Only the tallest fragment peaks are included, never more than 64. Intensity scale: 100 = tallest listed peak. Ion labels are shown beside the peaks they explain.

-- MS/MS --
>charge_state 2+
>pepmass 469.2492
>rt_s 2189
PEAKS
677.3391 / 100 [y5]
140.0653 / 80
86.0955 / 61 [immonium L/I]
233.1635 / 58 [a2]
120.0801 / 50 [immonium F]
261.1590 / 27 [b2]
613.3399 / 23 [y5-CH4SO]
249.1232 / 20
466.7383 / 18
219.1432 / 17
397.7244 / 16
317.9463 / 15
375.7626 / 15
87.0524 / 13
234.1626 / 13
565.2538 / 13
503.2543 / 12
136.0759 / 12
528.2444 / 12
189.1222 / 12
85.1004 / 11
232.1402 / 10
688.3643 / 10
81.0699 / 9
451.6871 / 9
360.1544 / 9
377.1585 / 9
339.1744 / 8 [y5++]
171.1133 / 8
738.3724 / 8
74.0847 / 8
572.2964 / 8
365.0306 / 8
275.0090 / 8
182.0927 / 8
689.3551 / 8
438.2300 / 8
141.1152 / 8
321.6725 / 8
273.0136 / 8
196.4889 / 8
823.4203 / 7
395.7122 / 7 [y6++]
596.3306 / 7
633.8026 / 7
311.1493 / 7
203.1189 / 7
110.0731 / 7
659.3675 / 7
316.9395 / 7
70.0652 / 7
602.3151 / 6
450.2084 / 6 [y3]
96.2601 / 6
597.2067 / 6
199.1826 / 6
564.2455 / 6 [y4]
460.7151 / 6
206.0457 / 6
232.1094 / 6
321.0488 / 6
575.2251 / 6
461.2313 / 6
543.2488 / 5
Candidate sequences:
1. FILNQM[+15.9949]R 0.95
Modifications: oxidation on M6
Monoisotopic mass: 936.4851 Da

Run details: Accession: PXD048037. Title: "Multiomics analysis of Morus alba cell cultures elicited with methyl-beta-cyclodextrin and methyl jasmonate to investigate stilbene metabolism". The analysed material came from Morus alba. The sample: material: suspension culture cells; extract: total protein, phenol extraction, tryptic digest. Enzyme: trypsin. Peptides were fragmented with CID and the spectra were recorded on 6550 iFunnel Q-TOF LC/MS.